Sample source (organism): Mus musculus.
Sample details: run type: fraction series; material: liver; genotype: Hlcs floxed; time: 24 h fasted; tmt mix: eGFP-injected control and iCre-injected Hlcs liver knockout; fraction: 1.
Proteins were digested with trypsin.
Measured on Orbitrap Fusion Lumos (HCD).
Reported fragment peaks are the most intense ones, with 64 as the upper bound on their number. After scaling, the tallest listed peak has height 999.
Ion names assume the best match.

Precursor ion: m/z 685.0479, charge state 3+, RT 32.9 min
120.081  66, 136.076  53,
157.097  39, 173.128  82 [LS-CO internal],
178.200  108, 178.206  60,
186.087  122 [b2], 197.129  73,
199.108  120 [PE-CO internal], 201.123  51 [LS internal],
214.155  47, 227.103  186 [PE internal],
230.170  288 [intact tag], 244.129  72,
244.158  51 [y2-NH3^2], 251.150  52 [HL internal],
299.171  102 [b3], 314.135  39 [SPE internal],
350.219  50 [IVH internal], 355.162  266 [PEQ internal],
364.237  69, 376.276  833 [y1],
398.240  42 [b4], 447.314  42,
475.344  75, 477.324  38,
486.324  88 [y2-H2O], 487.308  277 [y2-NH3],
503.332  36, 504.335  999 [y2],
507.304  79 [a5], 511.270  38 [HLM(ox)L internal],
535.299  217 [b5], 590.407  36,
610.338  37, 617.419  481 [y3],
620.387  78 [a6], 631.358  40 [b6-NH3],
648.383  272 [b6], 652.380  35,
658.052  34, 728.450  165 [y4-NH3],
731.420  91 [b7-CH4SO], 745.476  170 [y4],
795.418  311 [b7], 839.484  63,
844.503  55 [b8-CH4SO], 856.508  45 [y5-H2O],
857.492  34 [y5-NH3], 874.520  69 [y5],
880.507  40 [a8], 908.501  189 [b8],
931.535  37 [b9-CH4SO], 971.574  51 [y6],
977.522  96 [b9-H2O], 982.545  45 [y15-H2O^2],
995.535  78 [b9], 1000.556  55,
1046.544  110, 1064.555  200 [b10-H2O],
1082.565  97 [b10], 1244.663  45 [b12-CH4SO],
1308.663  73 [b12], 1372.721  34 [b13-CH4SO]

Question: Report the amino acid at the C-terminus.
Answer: Residue: lysine (K).

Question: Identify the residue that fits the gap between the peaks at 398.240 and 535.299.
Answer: Here the gap is 137.059, a match for histidine (H) with its residue mass of 137.059.

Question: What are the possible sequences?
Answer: ANIVHLM(ox)LSSPEQIQK(tmt)
Confidence: 99%
Lower-ranked matches: n/a

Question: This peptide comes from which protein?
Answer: Exportin-2 (Cse1l, Q9ERK4), residues 94 to 109.

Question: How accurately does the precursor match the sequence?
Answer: The theoretical value, m/z 685.0486, yields a relative error of -1.1 ppm.